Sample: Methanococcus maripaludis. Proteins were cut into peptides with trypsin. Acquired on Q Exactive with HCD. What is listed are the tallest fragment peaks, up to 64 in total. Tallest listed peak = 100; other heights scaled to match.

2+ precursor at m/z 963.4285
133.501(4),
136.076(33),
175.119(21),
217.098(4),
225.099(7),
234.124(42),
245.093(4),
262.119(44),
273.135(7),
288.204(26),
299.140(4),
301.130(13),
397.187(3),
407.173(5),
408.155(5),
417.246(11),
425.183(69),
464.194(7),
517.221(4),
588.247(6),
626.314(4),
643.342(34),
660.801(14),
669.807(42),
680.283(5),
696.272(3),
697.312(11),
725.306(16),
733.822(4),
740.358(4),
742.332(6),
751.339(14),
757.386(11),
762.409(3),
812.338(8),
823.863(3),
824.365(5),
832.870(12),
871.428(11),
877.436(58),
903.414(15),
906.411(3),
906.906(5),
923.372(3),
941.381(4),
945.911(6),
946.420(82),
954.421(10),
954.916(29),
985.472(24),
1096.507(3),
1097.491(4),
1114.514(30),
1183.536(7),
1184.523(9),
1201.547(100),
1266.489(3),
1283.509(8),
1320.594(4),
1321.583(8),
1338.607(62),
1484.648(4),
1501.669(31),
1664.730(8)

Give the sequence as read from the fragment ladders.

Neutral mass 1924.842 Da (precursor m/z 963.4285, 2+).

y ions in order from the C-terminus, measured from water plus a proton (19.018):
y1 175.119: +156.101 = R
y2 288.204: +113.085 = L/I
y3 417.246: +129.042 = E
y5 643.342: +226.096 = a gap, perhaps E + P
y6 757.386: +114.044 = N
y7 871.428: +114.042 = N
y8 985.472: +114.044 = N
y9 1114.514: +129.042 = E
y10 1201.547: +87.033 = S
y11 1338.607: +137.060 = H
y12 1501.669: +163.062 = Y
y13 1664.730: +163.061 = Y
Mass difference, last y ion to MH+: 261.12 = a gap, perhaps F + N

Stepping through the b ions from the N-terminus, beginning from a proton (1.007):
b2 262.119: +261.112 = a gap, perhaps F + N
b3 425.183: +163.064 = Y
b4 588.247: +163.064 = Y
b5 725.306: +137.059 = H
b6 812.338: +87.032 = S
b7 941.381: +129.043 = E
b? 1283.509: +342.128 = a gap, left open

These steps get as far as [261.112 Da]YYHSENNN[226.096 Da]ELR, leaving the gaps open. L = Leu or Ile.

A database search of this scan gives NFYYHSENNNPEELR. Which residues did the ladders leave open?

261.112: NF, 261.111 by calculation
226.096: PE, 226.095 by calculation
Calculated mass 1924.834 Da; observed 1924.842 Da.

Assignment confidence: confident
Explained peaks:
mz,ion
1201.547,y(10)
425.183,b(3)
1338.607,y(11)
262.119,b(2)
234.124,a(2)
669.807,y(11)^2
643.342,y(5)
136.076,immonium Y
1501.669,y(12)
1114.514,y(9)
954.916,p-NH3^2
288.204,y(2)
985.472,y(8)
175.119,y(1)
725.306,b(5)
660.801,y(11)-H2O^2
751.339,y(12)^2
301.130,int YH
832.870,y(13)^2
871.428,y(7)
757.386,y(6)
417.246,y(3)
697.312,a(5)
954.421,p-H2O^2
1184.523,y(10)-NH3
812.338,b(6)
1321.583,y(11)-NH3
1664.730,y(13)
1283.509,b(10)
464.194,int YYH
273.135,int YH-CO
225.099,int HS
1183.536,y(10)-H2O
742.332,y(12)-H2O^2
588.247,b(4)
906.906,y(14)^2+i
824.365,y(13)-NH3^2
408.155,b(3)-NH3
407.173,b(3)-H2O
1097.491,y(9)-NH3
245.093,b(2)-NH3
1320.594,y(11)-H2O
1484.648,y(12)-NH3
626.314,y(5)-NH3
941.381,b(7)
740.358,y(6)-NH3
823.863,y(13)-H2O^2
923.372,b(7)-H2O
906.411,y(14)^2
1266.489,b(10)-NH3
397.187,a(3)
1096.507,y(9)-H2O